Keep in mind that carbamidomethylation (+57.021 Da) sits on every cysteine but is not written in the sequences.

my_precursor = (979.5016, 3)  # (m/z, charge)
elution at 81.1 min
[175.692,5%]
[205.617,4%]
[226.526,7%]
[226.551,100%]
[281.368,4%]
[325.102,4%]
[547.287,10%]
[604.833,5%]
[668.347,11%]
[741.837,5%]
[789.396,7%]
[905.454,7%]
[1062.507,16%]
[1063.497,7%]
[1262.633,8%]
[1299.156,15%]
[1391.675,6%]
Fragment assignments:
547.287: y5
789.396: y7 +IE
1062.507: y10 +SAD
1391.675: y13 +ESI
1299.156: y25^2+
1262.633: b12
Best match: EPLPPSAERPSTVAIESISADIEESGVR
Certainty: uncertain, 60%

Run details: The sample was prepared from Fomitopsis pinicola. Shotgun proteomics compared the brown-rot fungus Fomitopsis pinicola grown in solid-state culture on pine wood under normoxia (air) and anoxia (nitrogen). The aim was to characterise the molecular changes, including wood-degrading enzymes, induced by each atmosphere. Enzyme: trypsin. Data were collected on Orbitrap Exploris 480.